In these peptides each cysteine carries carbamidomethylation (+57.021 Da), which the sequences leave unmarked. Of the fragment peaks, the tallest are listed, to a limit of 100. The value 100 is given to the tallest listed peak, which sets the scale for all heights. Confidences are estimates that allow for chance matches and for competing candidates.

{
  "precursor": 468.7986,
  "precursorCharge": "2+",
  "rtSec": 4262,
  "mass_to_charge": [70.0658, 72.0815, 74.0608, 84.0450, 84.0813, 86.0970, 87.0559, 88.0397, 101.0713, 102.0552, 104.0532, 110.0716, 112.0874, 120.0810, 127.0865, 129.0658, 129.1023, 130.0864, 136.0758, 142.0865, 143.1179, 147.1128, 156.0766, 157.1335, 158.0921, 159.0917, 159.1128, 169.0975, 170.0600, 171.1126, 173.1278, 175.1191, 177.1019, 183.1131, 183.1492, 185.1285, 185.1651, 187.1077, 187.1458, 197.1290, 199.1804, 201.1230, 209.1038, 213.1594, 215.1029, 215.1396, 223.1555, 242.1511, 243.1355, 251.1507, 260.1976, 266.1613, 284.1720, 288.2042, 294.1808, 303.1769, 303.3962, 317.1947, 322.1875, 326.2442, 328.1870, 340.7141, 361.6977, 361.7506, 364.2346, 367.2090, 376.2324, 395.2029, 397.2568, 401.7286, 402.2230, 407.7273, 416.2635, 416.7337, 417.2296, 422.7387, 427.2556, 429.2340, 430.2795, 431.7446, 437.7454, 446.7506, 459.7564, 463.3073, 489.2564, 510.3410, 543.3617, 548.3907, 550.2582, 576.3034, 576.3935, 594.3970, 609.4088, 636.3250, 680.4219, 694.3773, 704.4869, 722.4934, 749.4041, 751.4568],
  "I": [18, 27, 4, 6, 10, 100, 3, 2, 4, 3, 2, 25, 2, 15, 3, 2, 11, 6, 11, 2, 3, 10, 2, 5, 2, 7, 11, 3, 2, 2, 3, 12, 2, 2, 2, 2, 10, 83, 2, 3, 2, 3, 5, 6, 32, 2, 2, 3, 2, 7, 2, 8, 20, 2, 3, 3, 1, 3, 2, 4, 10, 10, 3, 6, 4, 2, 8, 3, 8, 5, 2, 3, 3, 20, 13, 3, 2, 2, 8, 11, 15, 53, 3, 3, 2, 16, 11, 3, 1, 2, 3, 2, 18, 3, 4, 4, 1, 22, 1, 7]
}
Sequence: DVLVLLHK (confident)
Mods: none; Elemental formula: C44H77N11O11; Intensity explained: 54%; Backbone bonds with an ion: 6 of 7; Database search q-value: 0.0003; Measured neutral mass: 935.583 Da; Order taken from the database: D1-V2
Annotation: imm L/I 86.0970, a2 187.1077, b2 215.1029, imm V 72.0815, imm H 110.0716, y6 722.4934, y2 284.1720, y5 609.4088, y4 510.3410, y1-H2O 129.1023, internal VL-CO 185.1651, y1 147.1128, b3 328.1870, imm K-NH3 84.0813, y3 397.2568, y2-H2O 266.1613, internal LH 251.1507, internal VL 213.1594, y1-NH3 130.0864, y6²⁺ 361.7506, internal LVL 326.2442, internal LLH 364.2346, a1 88.0397, b4 427.2556, internal LH-CO 223.1555

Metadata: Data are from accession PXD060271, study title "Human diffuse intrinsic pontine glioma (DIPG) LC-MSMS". The sample was obtained from Homo sapiens. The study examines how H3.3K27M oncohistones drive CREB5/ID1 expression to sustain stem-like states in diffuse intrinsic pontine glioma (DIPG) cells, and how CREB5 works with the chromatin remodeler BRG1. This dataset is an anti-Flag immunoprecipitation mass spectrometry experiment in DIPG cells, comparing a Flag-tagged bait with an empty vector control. Conditions of this sample: material: cells; extract: anti-Flag immunoprecipitation. Cleavage enzyme: trypsin. MS instrument: Q Exactive HF | fragmentation: HCD.